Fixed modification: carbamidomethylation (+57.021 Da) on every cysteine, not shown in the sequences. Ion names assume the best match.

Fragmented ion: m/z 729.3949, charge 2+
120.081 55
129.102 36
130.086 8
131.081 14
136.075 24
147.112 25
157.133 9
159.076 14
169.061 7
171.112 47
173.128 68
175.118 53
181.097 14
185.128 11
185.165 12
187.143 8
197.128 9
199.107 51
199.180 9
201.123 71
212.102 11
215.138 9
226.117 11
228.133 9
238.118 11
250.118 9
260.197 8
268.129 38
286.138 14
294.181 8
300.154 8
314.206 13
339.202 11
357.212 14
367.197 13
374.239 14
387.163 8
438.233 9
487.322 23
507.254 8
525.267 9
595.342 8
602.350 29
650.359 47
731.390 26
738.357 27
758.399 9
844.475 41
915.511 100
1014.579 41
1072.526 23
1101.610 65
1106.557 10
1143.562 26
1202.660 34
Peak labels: 147.112: y1 +K, 260.197: y2 +L, 374.239: y3 +N, 487.322: y4 +L, 602.350: y5 +D, 731.390: y6 +E, 844.475: y7 +L, 915.511: y8 +A, 1014.579: y9 +V, 1101.610: y10 +S, 1202.660: y11 +T, 650.359: y12(2+) +P, 159.076: b2 +GT, 129.102: y1-H2O, 130.086: y1-NH3, 357.212: y3-NH3, 238.118: b3-H2O, 525.267: b6-H2O, 131.081: a2, 228.133: a3, 157.133: int(AL-CO), 171.112: int(VA), 181.097: int(TP-H2O), 185.128: int(AL), 199.107: int(TP), 268.129: int(PTS-H2O), 286.138: int(PTS), 300.154: int(TPT)
Interpretation: GTPTSVALEDLNLK
P(correct): 99%
Other candidates: -
Elemental formula: C63H108N16O23; Theoretical neutral mass: 1456.7773 Da; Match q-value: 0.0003; Observed mass: 1456.775 Da

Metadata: Enzyme used for proteolysis: trypsin. The instrument in this experiment was Q Exactive HF.